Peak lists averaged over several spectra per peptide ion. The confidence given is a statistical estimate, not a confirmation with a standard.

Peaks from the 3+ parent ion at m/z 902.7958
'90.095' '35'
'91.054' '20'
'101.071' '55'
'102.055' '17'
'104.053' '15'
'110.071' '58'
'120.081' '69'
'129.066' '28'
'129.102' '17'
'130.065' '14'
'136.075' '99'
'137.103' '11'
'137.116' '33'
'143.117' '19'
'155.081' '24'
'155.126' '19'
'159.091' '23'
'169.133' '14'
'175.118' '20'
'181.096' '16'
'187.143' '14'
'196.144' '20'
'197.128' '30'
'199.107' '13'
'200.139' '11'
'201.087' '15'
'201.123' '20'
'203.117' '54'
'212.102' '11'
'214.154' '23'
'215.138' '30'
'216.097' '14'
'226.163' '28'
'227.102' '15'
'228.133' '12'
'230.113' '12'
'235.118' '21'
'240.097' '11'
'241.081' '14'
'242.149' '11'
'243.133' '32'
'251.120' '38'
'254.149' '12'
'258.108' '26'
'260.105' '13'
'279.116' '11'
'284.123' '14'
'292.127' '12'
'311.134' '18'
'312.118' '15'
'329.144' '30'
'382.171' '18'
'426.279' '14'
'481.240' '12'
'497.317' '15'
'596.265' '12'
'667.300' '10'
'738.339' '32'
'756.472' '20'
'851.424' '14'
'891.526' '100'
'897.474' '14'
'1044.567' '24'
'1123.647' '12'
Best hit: FMQEAVPEGTGA(me3)M(ox)AAIIGLDDASIAK(me3) 0.55 / NPIPPKNLNMNFELSDEM(ox)KALFK 0.05
The fragments do not clearly separate these candidates.
Labelled peaks (best match):
187.143,y3++ +IAK(me3)
1044.567,y10
279.116,b2 +FM
251.120,a2
101.071,Q immonium
102.055,E immonium
104.053,M immonium
120.081,F immonium

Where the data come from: The sample under study is from Escherichia coli. Fragmentation mode: HCD.